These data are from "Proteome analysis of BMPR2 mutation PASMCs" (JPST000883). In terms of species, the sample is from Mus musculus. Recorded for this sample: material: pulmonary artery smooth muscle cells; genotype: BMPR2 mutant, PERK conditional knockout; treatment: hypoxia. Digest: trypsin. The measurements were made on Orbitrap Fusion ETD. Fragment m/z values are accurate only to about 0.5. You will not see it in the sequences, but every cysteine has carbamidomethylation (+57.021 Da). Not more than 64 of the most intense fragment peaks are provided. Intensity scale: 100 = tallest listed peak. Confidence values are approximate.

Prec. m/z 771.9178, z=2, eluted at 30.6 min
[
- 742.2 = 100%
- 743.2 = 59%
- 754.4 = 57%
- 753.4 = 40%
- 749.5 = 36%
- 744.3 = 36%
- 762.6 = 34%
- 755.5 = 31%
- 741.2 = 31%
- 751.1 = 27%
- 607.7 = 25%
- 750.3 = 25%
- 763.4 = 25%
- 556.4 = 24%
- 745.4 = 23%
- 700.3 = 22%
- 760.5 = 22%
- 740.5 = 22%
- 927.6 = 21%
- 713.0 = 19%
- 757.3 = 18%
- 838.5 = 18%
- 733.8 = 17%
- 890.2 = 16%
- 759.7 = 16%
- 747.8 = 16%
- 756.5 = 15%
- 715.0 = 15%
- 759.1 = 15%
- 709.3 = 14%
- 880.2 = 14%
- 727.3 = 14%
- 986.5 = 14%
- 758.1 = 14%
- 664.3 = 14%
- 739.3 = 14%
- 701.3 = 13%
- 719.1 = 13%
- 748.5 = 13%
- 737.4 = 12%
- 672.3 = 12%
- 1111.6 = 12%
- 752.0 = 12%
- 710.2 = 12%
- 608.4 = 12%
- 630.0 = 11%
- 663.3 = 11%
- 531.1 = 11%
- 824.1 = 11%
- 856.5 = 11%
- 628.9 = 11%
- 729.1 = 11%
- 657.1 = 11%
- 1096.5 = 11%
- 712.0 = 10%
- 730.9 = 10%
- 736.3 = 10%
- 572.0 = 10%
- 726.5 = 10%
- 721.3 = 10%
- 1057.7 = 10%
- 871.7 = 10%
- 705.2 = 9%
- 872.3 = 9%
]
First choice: TEVVKNNLNPTWK
Estimated confidence: almost certain, 99%
Modified residues: none; Elemental formula: C69H111N19O21; Calculated mass: 1541.8202 Da; Error: +0.6 ppm; Explained intensity: 6%; Taxon: Mus musculus; Residues whose order the peaks leave open: T1-K5, N7-N9, P10-K13
Fragment matches: y4 531.1; y7 872.3; y8 986.5; precursor-H2O^2 762.6